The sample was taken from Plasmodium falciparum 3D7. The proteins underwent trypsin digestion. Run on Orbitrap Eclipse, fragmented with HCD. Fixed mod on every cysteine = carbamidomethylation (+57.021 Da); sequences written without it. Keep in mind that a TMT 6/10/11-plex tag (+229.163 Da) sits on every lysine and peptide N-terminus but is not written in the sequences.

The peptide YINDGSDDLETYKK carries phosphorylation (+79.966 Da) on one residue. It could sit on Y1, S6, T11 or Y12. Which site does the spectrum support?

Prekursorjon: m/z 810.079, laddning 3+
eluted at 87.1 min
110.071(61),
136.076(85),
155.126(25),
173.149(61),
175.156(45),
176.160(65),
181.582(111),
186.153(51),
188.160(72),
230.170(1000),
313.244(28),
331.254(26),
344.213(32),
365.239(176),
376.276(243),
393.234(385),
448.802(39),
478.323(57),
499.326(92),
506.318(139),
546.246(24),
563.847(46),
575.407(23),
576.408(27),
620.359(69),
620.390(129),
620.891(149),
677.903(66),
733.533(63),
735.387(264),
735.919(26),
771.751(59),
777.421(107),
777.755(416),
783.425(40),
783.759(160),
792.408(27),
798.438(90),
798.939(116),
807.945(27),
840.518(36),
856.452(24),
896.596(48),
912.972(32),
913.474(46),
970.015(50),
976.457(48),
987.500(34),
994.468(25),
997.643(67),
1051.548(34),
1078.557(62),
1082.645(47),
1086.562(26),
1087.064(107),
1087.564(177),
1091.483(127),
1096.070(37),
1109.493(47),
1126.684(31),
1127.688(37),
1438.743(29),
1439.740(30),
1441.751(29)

Answer: S6 (YINDGS(ph)DDLETYKK). b_1 at 393.234, b_2 at 506.318 and b_4 at 735.387 can be matched with the modification on S6, but not with it on Y1. The observation of y_4²⁺ at 499.326, y_6²⁺ at 620.390 and y_4 at 997.643 is consistent with S6 and inconsistent with T11. Looking at y_4²⁺ at 499.326, y_6²⁺ at 620.390 and y_4 at 997.643, the match is with S6, not with Y12.

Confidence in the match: almost certain
Interpreted peaks:
Y immonium 136.076
cleaved tag 230.170
a_1 365.239
y_1 376.276
b_1 393.234
y_3²⁺ 448.802
a_2 478.323
y_4²⁺ 499.326
b_2 506.318
y_5²⁺ 563.847
b_3 620.359
y_6²⁺ 620.390
y_6²⁺ M+1 620.891
y_7²⁺ 677.903
y_2 733.533
b_4 735.387
p-H3PO4³⁺ 777.421
b_5 792.408
y_10-H3PO4²⁺ 798.438
y_10-H3PO4²⁺ M+1 798.939
y_3 896.596
y_12-H3PO4²⁺ 912.972
y_12-H3PO4²⁺ M+1 913.474
b_7-H3PO4 976.457
y_4 997.643
b_8-H3PO4 1091.483
y_5 1126.684
y_5 M+1 1127.688